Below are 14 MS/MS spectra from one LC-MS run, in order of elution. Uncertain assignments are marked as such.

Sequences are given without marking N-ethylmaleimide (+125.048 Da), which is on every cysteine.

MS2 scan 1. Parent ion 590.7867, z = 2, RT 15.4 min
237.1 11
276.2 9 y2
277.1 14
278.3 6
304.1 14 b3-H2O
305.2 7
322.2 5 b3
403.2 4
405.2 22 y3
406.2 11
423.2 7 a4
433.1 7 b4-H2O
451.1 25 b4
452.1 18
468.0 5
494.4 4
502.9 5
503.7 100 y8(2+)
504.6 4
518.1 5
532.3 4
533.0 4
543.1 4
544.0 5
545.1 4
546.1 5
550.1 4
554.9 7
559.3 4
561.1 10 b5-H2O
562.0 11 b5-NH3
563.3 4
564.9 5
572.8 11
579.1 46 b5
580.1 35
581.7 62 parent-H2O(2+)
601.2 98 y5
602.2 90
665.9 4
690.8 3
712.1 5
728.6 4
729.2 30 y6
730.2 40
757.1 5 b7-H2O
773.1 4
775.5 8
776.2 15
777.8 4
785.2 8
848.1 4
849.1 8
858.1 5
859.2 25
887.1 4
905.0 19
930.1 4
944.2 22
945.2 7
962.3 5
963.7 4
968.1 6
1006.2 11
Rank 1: SSFEQPVETR at M+1
How sure: strong
Calculated mass: 1178.5568 Da
Bond coverage: 6 of 9

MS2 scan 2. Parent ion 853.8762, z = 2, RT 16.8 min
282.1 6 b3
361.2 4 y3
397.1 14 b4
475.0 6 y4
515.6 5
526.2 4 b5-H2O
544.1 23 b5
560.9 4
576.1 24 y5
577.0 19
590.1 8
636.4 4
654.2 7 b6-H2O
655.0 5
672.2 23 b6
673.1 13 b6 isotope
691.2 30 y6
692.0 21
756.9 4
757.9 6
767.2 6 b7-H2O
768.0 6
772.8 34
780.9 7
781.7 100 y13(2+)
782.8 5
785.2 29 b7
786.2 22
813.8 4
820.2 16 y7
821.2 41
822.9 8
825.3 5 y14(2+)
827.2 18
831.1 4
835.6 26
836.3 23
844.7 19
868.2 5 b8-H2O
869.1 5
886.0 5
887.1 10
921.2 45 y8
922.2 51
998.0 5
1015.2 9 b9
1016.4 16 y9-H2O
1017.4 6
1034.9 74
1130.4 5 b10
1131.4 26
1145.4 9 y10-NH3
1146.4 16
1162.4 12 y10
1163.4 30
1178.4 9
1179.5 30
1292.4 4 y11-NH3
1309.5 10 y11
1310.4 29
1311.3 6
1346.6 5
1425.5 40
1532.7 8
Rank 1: GSHDFQLTEDTNGER at M+1
How sure: strong
Calculated mass: 1704.7340 Da
Bond coverage: 12 of 14

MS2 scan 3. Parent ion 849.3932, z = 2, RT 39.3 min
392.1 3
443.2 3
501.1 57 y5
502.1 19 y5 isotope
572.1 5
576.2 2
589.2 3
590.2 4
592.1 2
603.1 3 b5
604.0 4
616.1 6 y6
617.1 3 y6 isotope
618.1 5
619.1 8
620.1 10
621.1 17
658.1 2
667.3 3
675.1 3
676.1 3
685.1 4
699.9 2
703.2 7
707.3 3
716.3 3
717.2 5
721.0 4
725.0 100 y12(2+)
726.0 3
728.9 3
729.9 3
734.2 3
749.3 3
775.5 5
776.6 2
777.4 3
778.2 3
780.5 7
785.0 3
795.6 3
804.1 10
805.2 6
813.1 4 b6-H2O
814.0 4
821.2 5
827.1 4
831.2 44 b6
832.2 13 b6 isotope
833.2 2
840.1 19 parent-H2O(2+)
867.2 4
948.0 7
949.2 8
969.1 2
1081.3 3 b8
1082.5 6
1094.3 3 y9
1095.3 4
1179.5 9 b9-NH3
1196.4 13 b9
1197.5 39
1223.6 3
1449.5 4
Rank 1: FTPEQCHIDPATGR at M+1
How sure: very strong
Calculated mass: 1695.7675 Da
Bond coverage: 5 of 13

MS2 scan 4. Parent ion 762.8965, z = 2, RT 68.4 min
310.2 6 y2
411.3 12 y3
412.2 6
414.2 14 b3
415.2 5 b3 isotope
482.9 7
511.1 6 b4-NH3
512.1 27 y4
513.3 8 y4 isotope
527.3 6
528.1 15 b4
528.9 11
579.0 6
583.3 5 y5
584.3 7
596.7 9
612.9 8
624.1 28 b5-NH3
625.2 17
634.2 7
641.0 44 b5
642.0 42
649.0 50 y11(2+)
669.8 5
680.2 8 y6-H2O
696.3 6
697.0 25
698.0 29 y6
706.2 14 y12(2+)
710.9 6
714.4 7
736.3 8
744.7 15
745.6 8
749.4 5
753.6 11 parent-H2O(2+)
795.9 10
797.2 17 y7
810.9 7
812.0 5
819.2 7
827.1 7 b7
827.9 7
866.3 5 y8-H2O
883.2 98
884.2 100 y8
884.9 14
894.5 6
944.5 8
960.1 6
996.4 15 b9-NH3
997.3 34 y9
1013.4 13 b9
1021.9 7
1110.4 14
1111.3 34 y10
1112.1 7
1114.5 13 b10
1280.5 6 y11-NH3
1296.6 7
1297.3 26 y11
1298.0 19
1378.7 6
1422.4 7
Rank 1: INWNISVN[Deamidated]ATTYK
How sure: weak
Also possible: INWNISVNATTYK at M+1 [very weak]

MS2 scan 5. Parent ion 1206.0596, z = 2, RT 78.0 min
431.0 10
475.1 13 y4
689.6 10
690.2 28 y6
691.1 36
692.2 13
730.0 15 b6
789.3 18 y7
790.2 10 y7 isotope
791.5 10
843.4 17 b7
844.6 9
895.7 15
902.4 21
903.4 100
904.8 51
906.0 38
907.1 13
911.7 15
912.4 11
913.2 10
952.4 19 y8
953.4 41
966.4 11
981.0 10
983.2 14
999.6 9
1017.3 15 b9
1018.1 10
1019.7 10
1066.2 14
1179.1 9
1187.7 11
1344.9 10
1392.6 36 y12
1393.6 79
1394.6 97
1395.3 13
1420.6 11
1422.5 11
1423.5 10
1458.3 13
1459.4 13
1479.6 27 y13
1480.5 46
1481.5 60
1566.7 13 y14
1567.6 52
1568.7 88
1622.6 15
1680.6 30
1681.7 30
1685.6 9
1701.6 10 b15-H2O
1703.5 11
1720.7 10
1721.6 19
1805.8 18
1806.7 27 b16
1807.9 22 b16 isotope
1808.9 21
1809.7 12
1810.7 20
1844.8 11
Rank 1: SSDYNYLSSPDDIYVSQSQIK at M+2
How sure: moderate
Also possible: SSDYNYLSSPDDIYVSQ[Deamidated]SQIK at M+1 [very weak]

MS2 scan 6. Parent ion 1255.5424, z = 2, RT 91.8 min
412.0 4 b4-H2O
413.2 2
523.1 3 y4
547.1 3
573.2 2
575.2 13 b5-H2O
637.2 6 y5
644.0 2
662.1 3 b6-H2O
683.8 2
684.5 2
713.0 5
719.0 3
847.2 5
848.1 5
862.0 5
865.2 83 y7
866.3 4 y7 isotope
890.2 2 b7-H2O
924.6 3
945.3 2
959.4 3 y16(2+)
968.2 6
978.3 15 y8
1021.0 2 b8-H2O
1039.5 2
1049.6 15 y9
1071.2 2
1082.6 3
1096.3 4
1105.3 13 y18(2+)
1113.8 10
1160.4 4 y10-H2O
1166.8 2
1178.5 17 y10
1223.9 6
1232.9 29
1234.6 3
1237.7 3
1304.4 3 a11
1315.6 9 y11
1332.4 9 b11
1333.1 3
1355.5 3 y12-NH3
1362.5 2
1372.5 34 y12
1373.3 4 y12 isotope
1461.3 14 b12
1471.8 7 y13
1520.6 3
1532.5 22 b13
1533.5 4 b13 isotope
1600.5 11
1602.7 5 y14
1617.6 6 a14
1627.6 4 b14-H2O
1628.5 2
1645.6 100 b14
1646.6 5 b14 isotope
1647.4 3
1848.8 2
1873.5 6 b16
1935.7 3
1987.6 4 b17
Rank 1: Q[Deamidated]GDQYSCMVGHEALPMNFTQK
How sure: strong
Also possible: QGDQ[Deamidated]YSCMVGHEALPMNFTQK [very weak]
Calculated mass: 2509.0712 Da
Bond coverage: 12 of 20

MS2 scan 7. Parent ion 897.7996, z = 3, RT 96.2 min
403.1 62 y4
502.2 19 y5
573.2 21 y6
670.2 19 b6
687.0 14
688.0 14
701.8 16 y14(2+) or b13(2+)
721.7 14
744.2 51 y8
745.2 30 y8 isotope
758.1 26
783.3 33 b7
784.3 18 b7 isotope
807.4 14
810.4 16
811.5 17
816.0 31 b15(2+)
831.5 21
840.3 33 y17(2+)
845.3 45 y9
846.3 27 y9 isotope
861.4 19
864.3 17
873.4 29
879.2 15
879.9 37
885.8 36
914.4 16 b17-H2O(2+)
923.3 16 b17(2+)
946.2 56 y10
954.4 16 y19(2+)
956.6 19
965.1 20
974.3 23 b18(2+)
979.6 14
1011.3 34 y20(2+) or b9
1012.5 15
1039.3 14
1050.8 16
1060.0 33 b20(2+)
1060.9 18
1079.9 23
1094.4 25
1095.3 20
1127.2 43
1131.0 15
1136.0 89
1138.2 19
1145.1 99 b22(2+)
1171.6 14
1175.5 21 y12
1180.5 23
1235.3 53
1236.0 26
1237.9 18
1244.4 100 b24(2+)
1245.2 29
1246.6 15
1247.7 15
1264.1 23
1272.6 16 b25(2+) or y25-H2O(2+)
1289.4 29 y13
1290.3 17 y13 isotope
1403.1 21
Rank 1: KPTVLMILDGYGLNDNTTGNAVAQGK at M+1
How sure: very strong
Calculated mass: 2689.3745 Da
Bond coverage: 13 of 25

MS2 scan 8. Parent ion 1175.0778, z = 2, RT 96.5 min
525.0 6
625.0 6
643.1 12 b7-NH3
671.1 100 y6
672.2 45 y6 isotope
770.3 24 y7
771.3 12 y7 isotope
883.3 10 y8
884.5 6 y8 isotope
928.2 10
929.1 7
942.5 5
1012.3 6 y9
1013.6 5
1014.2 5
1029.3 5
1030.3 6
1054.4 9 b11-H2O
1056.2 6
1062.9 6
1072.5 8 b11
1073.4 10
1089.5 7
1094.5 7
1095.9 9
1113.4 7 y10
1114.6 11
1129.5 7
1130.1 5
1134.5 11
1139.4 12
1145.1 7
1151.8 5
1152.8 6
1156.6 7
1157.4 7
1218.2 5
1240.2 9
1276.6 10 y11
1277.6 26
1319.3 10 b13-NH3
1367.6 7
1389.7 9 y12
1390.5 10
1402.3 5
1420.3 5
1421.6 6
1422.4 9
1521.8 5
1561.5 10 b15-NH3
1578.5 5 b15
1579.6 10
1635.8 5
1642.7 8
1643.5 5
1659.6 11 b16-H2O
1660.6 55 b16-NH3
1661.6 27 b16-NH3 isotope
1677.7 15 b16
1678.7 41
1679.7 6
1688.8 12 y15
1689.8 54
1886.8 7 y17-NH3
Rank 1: GNTGDNTPAMLYTEIVPGEQIK at M+1
How sure: weak
Also possible: GNTGDNTPAMLYTEIVPGEQ[Deamidated]IK [very weak]

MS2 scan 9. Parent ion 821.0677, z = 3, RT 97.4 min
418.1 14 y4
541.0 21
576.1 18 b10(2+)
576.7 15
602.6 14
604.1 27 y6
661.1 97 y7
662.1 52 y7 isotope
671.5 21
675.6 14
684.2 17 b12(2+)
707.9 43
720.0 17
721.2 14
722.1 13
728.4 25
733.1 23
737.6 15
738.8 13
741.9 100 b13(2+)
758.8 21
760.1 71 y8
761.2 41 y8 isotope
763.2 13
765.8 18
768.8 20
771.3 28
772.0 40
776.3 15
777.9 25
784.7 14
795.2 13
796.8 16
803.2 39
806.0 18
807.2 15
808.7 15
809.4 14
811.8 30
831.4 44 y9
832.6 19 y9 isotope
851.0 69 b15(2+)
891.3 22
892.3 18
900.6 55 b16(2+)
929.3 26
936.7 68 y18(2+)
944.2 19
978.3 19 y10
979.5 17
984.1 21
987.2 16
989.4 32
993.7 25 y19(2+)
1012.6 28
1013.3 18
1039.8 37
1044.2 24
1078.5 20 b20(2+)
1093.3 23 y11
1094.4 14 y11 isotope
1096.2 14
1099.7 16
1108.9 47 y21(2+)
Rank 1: FPETNPWAHASEDFAVGSVITGK at M+1
How sure: very strong
Calculated mass: 2459.1757 Da
Bond coverage: 12 of 22

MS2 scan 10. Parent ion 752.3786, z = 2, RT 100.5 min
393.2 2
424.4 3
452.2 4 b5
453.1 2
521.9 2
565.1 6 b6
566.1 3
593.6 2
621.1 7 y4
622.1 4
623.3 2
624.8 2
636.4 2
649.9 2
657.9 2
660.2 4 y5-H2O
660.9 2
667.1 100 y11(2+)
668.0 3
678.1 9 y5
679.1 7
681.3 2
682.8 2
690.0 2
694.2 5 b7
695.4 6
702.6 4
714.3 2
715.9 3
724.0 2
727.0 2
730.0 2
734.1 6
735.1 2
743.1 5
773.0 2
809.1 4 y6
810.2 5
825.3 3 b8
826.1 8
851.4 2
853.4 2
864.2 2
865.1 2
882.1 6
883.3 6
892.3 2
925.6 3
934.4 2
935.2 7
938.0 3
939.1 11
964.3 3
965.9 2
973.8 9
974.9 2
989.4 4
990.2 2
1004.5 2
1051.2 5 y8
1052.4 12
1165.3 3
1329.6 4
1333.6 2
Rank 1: VAPAIIEMGCFAR at M+1
How sure: very strong
Calculated mass: 1501.7421 Da
Bond coverage: 6 of 12

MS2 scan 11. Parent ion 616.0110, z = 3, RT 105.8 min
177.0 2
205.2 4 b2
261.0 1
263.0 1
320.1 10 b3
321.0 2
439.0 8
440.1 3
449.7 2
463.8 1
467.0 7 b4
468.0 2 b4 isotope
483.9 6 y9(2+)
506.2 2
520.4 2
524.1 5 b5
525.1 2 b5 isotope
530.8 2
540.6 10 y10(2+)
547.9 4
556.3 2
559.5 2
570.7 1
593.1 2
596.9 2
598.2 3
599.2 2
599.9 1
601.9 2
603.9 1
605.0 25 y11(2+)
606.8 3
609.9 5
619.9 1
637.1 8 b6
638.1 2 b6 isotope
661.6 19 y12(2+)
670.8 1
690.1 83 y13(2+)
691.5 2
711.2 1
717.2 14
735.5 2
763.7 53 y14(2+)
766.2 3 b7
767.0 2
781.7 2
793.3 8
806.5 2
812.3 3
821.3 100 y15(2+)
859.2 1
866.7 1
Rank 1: GFDFGIEIPVKPEVVAK at M+1
How sure: very strong
Calculated mass: 1844.0084 Da
Bond coverage: 7 of 16

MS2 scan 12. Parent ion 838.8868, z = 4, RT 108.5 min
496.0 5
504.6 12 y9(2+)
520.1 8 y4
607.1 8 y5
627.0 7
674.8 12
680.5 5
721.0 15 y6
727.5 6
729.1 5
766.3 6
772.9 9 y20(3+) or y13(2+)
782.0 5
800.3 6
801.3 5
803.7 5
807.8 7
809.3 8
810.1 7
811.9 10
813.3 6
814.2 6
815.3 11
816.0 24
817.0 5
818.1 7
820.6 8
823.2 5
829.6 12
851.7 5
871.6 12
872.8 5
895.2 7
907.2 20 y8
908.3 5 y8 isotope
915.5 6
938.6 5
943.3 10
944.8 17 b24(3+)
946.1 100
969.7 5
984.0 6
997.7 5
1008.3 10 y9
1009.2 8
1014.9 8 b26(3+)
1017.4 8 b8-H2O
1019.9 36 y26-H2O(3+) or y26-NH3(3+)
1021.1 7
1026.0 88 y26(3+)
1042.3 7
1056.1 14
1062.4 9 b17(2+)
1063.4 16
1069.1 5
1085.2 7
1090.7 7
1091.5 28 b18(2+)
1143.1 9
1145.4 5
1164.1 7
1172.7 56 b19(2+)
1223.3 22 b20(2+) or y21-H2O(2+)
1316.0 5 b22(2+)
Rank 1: YLDFIHVM[Oxidation]TYDLHGSWEGYTGENSPLYK at M+1
How sure: strong
Calculated mass: 3350.5230 Da
Bond coverage: 9 of 27

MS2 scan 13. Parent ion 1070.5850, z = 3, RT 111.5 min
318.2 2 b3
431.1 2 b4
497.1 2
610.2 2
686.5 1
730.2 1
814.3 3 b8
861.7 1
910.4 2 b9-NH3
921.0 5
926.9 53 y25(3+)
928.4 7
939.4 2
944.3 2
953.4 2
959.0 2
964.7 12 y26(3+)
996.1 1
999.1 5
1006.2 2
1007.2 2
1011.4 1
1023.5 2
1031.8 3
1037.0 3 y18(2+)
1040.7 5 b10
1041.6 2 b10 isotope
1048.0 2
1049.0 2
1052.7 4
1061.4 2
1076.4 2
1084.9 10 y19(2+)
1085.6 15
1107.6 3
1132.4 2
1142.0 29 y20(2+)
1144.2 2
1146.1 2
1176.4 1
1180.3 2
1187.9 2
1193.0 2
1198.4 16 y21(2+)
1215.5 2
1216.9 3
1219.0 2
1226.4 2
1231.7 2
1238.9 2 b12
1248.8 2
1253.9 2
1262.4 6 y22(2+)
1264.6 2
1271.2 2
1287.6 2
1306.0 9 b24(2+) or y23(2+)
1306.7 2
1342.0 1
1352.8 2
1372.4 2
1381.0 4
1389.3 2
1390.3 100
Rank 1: GFLLPASQIIPTAEETWLALLTIMDHTVK at M+1
How sure: strong
Calculated mass: 3207.7254 Da
Bond coverage: 8 of 28
Taxon: Mus musculus

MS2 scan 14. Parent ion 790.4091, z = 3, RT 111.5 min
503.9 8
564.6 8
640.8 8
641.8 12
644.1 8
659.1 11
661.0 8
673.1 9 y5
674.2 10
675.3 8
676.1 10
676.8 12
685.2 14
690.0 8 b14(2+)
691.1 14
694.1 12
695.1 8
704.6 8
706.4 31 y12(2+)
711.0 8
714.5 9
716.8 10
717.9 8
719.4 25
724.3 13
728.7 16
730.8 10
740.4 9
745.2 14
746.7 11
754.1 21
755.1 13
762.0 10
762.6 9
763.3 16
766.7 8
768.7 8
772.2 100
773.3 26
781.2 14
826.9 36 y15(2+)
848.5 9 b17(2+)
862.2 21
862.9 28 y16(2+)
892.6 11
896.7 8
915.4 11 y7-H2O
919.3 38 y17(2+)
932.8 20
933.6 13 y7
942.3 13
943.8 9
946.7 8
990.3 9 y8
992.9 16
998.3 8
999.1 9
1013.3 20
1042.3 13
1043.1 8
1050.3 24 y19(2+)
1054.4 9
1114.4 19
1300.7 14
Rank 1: LGVDFLAAGIGNIHGPYPENWK at M+1
How sure: very strong
Calculated mass: 2367.2012 Da
Bond coverage: 8 of 21

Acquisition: Digested with trypsin. MS2 spectra: CID, acquired on Orbitrap Fusion Lumos. MS2 resolution: low (0.5 m/z tolerance).